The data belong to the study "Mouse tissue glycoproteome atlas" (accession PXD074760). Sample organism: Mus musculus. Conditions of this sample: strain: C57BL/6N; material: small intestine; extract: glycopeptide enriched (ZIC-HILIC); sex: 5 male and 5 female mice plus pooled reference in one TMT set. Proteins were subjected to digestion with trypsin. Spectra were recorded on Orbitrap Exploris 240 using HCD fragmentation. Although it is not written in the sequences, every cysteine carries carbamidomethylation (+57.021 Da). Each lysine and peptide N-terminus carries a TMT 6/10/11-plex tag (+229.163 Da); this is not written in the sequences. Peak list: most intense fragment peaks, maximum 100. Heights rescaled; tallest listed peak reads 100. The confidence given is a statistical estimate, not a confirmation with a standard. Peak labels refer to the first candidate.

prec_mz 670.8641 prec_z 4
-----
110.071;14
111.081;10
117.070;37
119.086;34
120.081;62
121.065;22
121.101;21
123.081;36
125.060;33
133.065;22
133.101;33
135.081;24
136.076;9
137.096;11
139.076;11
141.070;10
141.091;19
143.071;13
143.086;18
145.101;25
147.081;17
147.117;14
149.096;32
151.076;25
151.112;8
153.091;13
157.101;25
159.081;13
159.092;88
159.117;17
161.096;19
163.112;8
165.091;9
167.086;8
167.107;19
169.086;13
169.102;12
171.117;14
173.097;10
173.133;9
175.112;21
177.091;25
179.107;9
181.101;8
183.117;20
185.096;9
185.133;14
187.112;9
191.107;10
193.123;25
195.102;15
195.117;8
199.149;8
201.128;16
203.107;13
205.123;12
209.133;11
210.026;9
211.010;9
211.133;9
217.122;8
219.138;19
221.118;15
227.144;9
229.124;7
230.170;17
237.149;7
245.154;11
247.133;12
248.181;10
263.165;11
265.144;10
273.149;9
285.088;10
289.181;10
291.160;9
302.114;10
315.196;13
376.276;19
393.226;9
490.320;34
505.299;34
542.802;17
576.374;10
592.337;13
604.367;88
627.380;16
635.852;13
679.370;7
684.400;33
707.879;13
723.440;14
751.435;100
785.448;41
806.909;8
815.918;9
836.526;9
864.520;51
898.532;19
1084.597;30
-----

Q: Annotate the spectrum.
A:
y1	376.276
y2	490.320
y3	627.380
y4	684.400
y5	785.448
y5++	393.226
y6	898.532
y8	1084.597
y8++	542.802
y9++	592.337
y10++	635.852
y11++	679.370
y12++	707.879
y14++	815.918
b3	505.299
b4	604.367
b5	751.435
b6	864.520
y2-NH3++	237.149
y14-H2O++	806.909
a4	576.374
a5	723.440
a6	836.526
imm(H)	110.071
imm(F)	120.081
imm(W)	159.092
whole tag	230.170

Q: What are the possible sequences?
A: FGAVFLWDTGSSVGEITGHNK [confident, 99%]

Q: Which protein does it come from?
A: WD repeat-containing protein 1 (Wdr1, O88342), residues 127 to 147.

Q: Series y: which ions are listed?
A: y1, y2, y3, y4, y5, y6, y8, y9, y10, y11, y12 and y14.

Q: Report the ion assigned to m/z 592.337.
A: Peak m/z 592.337 -> y9++: the last 9 residues (VGEITGHNK), charge 2+.

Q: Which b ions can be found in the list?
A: b3, b4, b5 and b6.